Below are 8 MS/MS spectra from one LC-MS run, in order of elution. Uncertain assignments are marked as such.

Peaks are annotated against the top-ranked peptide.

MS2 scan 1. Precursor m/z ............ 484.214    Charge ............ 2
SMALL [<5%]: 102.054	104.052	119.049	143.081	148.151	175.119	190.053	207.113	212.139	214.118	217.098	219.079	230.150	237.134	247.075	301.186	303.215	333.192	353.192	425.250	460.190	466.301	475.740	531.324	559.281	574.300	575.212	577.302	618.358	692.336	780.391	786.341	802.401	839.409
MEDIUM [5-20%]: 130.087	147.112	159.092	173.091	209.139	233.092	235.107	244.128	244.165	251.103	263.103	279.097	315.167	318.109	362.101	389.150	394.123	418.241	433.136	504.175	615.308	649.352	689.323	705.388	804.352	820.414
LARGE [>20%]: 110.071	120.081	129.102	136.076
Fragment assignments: none made
Proposed peptides: no confident match

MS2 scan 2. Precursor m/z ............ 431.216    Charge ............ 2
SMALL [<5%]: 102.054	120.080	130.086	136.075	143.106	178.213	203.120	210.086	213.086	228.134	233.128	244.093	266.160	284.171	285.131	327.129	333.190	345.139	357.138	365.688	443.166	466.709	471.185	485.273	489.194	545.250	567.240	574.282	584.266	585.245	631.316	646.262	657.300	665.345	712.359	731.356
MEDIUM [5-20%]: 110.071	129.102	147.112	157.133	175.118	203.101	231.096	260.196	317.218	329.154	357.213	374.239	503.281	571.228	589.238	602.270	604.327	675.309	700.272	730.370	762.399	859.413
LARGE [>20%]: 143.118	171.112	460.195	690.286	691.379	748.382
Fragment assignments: none made
Proposed peptides: none found

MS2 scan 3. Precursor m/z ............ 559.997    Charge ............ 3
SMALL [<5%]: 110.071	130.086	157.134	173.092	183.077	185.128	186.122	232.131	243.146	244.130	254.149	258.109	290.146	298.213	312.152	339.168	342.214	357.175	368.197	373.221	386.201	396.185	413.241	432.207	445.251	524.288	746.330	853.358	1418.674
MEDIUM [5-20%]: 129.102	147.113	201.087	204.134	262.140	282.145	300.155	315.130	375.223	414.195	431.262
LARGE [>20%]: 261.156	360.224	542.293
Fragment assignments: none made
Proposed peptides: no confident match

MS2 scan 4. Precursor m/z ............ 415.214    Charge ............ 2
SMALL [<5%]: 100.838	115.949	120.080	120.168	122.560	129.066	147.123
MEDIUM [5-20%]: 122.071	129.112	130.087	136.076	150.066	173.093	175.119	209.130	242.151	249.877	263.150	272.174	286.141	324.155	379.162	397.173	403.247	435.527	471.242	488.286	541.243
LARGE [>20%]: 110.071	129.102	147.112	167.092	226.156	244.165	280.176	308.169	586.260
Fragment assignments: none made
Proposed peptides: none found

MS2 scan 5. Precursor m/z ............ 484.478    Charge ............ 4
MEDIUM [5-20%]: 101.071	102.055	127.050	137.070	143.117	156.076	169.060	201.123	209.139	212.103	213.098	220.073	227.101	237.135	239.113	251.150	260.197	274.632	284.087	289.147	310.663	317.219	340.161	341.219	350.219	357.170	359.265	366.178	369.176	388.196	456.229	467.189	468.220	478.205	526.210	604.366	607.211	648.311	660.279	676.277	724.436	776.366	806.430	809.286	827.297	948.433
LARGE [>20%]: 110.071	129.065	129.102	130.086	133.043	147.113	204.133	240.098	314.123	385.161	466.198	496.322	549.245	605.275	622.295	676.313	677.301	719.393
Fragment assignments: none made
Proposed peptides: no confident match

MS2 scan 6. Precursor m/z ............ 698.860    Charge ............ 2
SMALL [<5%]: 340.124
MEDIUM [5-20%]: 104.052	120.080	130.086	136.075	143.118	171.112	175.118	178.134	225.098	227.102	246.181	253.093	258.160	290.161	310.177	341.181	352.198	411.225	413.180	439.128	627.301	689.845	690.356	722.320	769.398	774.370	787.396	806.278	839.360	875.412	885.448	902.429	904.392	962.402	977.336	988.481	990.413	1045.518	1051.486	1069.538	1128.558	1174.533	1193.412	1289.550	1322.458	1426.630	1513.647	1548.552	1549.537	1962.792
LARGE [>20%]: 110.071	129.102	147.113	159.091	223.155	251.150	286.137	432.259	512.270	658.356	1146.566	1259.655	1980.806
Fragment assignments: none made
Proposed peptides: not identified

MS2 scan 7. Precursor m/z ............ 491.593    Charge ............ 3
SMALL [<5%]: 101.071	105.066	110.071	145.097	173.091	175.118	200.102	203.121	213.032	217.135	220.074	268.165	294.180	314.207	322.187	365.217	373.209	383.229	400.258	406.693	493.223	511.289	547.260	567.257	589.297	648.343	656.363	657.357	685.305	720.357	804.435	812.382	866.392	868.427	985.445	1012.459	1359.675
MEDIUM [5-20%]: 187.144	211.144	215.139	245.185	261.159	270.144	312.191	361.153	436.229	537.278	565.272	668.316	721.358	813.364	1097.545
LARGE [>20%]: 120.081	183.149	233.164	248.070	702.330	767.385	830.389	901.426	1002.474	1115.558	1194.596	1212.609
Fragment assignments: none made
Proposed peptides: unknown

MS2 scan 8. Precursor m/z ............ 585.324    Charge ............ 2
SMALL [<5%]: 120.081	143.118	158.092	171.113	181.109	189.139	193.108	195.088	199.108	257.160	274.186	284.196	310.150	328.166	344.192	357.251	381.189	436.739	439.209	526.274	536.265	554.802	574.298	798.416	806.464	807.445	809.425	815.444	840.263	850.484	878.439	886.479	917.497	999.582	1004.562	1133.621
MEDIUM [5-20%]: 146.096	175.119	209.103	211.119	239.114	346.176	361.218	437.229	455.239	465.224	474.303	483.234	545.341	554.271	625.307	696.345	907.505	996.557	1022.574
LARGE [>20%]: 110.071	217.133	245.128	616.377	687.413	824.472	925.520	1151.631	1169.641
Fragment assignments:
* 110.07 = imm. H
* 158.09 = y_1-NH3
* 175.12 = y_1
* 217.13 = a_2
* 245.13 = b_2
* 257.16 = y_2-NH3
* 274.19 = y_2
* 381.19 = int GVHS
* 474.30 = y_4
* 545.34 = y_5
* 625.31 = b_6
* 696.35 = b_7
* 850.48 = y_8-H2O
* 878.44 = b_9-H2O
* 907.51 = y_9-H2O
* 925.52 = y_9
* 1169.64 = precursor
Proposed peptides: {"IMGVHSATVVR": "40%", "anything else": "60%"}

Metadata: Proteolytic enzyme: trypsin. Instrument | Orbitrap Fusion Lumos.